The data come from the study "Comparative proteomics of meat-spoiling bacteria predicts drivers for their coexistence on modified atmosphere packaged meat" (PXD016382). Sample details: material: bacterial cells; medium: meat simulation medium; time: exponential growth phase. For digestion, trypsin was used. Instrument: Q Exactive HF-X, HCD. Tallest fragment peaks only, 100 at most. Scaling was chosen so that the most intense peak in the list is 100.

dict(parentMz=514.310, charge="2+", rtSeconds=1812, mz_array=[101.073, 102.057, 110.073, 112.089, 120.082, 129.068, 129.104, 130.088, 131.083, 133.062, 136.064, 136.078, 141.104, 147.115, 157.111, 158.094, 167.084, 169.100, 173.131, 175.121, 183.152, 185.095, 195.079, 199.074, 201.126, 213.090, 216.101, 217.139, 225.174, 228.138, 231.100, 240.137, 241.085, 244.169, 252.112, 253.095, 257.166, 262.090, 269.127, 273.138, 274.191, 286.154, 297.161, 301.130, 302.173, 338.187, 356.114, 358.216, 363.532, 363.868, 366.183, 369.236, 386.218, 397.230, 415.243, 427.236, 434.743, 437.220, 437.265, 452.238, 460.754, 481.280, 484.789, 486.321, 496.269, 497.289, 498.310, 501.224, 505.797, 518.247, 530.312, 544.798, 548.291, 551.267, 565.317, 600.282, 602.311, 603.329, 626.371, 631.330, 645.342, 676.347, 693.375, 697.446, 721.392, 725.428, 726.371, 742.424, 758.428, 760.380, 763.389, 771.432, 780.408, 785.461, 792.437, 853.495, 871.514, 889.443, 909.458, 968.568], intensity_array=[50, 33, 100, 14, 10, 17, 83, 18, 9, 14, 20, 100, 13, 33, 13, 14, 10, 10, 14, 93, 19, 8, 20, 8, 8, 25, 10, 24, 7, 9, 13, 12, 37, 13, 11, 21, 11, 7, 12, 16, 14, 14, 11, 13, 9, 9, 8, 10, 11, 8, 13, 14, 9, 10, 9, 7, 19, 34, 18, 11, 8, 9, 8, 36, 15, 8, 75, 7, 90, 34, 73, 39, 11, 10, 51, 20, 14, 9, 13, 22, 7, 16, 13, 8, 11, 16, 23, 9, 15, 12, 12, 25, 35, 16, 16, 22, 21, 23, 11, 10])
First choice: RILDQVQR
Estimated confidence: confident, 99%
Not ruled out: none close
PTMs: none | Elemental formula: C43H78N16O13 | Explained intensity: 26% | Bond coverage: 7 of 7
Fragment ions: 175.121 y1; 530.312 y4; 645.342 y5; 758.428 y6; 871.514 y7; 498.310 b4; 626.371 b5; 725.428 b6; 853.495 b7; 157.111 y1-H2O; 158.094 y1-NH3; 286.154 y2-NH3; 481.280 b4-NH3; 697.446 a6; 505.797 precursor-NH3(2+); 101.073 imm. Q; 112.089 imm. R-NH3